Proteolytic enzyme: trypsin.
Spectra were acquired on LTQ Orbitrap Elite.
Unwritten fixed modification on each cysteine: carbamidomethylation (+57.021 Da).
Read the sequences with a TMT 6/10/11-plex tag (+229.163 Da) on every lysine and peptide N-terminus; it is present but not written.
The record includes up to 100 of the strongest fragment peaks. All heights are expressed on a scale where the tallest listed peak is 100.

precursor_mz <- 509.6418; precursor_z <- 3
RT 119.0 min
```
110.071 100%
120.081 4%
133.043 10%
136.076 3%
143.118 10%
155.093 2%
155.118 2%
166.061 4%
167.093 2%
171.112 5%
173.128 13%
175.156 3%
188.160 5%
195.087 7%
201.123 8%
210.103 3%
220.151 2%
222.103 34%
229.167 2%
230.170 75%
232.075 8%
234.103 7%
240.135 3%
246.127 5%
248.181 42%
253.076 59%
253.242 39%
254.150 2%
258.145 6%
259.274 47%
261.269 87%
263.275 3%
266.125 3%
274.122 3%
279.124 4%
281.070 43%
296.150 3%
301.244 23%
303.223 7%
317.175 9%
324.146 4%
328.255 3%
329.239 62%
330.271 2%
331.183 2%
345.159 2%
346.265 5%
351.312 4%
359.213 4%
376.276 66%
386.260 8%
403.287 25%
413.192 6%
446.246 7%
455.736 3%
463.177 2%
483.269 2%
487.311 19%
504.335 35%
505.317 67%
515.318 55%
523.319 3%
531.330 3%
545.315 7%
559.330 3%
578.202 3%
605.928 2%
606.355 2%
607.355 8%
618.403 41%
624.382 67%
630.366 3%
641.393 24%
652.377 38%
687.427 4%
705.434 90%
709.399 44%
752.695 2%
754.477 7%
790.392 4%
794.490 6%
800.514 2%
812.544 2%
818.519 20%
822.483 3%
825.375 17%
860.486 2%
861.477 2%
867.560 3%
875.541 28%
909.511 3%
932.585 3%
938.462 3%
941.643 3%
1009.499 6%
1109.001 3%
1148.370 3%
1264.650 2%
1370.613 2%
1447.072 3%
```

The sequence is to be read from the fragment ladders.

Since the precursor at m/z 509.6418 has charge 3+, its neutral mass is 1525.904 Da.

The y series is read from the C-terminus and starts from water plus a proton (19.018):
y1 376.276: +357.258 = K(+229.16)
y2 505.317: +129.041 = E
y3 618.403: +113.086 = L/I
y4 705.434: +87.031 = S
y5 818.519: +113.085 = L/I
y6 875.541: +57.022 = G
What is left from the last y ion to MH+: 651.37 = a gap of unknown composition

From the N-terminus, the b series, with one proton (1.007) as its origin:
b1 329.239: +328.232 = V with the terminal +229.16
b2 515.318: +186.079 = W
b3 652.377: +137.059 = H
b4 709.399: +57.022 = G
b5 822.483: +113.084 = L/I
b6 909.511: +87.028 = S
What is left from the last b ion to MH+ less water: 599.39 = a gap of unknown composition

Record: peptide VWHGLSLEK, matched; mass 1525.902 Da, calculated. Telling L from I takes more than these masses.

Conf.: 0.99
Ion assignments:
110.07	immonium H
705.43	y4
230.17	tag ion
505.32	y2
624.38	a3
376.28	y1
329.24	b1
515.32	b2
709.40	b4
618.40	y3
652.38	b3
875.54	y6
301.24	a1
818.52	y5
487.31	y2-18
173.13	int LS-28
143.12	int GL-28
201.12	int LS
195.09	int HG
258.15	int GLS
794.49	a5
171.11	int GL
687.43	y4-18
324.15	int WH
822.48	b5
296.15	int WH-28
240.14	int GLS-18
909.51	b6
167.09	int HG-28
800.51	y5-18